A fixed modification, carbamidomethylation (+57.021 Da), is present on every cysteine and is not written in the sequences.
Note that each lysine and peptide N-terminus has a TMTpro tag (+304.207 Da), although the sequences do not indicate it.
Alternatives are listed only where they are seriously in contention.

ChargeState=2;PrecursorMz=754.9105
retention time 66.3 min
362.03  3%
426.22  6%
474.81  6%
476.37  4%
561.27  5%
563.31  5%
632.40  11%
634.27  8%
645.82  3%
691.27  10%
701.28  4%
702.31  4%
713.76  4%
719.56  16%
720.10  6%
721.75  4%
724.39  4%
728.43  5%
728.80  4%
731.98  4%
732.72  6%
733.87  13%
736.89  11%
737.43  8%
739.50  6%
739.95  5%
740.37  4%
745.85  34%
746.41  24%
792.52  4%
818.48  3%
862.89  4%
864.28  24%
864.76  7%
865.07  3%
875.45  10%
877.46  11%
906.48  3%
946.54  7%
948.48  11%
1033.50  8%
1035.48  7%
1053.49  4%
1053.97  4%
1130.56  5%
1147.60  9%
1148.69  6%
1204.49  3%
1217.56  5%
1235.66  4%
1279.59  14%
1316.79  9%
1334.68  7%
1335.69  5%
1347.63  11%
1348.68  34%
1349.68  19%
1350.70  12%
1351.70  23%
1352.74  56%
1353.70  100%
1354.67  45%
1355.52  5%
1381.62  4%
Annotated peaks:
ion	m/z
y5	561.27
y6 +A	632.40
y7 +W	818.48
y8 +G	875.45
y9 +A	946.54
y10 +S	1033.50
y11 +N	1147.60
b2 +GN	476.37
b3 +S	563.31
b4 +A	634.27
b5 +G	691.27
b6 +W	877.46
b7 +A	948.48
b8 +S	1035.48
b10 +LS	1235.66
b11 +V	1334.68
b10-H2O	1217.56
b11-H2O	1316.79
precursor-H2O++	745.85
b11 iso1	1335.69
ID: GNSAGWASLSVR
Probability correct: 0.99
Formula: C59[13C]7H106N18[15N]2O20 | Calculated mass: 1507.8068 Da | Precursor error: -0.2 ppm | Share of listed intensity explained: 24% | Bond coverage: 10 of 11 | From protein: Probable allantoicase (alc, A0A291QJ86) | Taxon: Streptomyces formicae | Measured neutral mass: 1507.806 Da | Order taken from the database: L9-S10

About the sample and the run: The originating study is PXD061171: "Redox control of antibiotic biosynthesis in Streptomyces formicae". The sample analysed here came from Streptomyces formicae. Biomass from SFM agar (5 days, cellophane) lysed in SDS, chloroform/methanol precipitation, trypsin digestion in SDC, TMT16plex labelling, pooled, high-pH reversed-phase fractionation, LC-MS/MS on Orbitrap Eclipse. The peptides result from digestion with trypsin. Recorded with CID fragmentation (instrument: Orbitrap Eclipse). Fragments were measured at unit resolution, so match them within 0.5 m/z.